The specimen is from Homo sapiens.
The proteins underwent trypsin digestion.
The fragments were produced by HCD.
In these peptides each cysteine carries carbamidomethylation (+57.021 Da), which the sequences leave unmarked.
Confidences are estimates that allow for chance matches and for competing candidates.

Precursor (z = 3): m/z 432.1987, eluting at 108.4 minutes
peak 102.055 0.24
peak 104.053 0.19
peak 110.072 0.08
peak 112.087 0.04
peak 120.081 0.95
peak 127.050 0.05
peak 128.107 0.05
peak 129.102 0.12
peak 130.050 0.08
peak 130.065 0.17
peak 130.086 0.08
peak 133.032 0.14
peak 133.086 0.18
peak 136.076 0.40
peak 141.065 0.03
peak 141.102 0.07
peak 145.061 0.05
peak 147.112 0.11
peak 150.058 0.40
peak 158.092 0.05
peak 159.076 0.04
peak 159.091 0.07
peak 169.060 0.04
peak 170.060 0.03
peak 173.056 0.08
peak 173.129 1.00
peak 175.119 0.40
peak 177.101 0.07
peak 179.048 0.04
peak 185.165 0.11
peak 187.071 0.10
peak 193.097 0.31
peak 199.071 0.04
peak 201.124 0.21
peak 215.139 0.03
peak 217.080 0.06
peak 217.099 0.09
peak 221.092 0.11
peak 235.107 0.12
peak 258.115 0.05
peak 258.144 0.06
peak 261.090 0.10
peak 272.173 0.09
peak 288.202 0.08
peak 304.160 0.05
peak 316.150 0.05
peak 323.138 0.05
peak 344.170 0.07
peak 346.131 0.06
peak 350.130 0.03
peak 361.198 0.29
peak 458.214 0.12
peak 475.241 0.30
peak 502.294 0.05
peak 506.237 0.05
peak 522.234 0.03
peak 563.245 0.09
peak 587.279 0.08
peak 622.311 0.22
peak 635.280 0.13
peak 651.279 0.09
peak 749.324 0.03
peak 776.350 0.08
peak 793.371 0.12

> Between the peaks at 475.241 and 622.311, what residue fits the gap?
The gap is 147.070, which matches phenylalanine (F), residue mass 147.068.

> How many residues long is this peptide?
It contains 11 residues.

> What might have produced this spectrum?
SLDGEGNFNWR
Confidence: 99%

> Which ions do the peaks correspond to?
102.055 Imm-E, 112.087 Imm-R-NH3, 120.081 Imm-F, 145.061 internal DG-CO, 158.092 y1-NH3, 159.076 internal GE-CO, 159.091 Imm-W, 169.060 internal GE-H2O, 173.056 internal DG, 173.129 a2, 175.119 y1, 187.071 internal GE, 201.124 b2, 316.150 b3, 344.170 y2-NH3, 361.198 y2, 458.214 y3-NH3, 475.241 y3, 622.311 y4, 776.350 y6-NH3, 793.371 y6

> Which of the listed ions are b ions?
b2 and b3.

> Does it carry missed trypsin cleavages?
There are none.